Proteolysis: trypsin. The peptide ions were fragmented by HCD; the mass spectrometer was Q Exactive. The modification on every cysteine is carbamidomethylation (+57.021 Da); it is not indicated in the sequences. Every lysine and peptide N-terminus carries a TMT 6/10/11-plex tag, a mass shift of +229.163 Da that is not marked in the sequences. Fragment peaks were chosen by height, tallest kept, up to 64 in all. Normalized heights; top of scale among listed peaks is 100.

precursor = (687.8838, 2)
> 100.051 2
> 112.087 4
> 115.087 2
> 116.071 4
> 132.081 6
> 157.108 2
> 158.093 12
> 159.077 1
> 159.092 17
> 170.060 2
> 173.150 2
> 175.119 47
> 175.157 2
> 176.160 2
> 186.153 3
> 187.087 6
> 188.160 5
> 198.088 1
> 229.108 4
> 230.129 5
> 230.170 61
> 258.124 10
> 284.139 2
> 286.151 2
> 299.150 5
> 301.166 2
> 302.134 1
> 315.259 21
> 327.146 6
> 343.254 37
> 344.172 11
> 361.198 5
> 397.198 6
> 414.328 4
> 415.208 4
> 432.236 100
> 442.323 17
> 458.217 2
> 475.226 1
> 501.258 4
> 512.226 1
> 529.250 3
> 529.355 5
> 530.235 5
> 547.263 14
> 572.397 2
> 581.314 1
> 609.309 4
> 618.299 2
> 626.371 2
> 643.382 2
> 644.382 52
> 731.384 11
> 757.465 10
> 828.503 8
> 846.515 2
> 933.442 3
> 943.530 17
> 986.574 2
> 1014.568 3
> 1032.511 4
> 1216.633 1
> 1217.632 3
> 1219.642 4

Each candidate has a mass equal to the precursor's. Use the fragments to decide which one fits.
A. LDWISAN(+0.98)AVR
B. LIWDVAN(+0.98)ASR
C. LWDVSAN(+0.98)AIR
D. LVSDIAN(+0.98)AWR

LVSDIAN(+0.98)AWR, labeled D.

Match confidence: very strong
What each peak is:
175.119 y1
361.198 y2
432.236 y3
547.263 y4
618.299 y5
731.384 y6
933.442 y8
1032.511 y9
343.254 b1
442.323 b2
529.355 b3
644.382 b4
757.465 b5
828.503 b6
943.530 b7
1014.568 b8
157.108 y1-H2O
158.093 y1-NH3
344.172 y2-NH3
415.208 y3-NH3
529.250 y4-H2O
530.235 y4-NH3
458.217 y8-H2O++
626.371 b4-H2O
315.259 a1
414.328 a2
986.574 a8
230.129 internal AW-CO
258.124 internal AW
302.134 internal VSD
112.087 R-NH3 immonium
159.092 W immonium
230.170 whole tag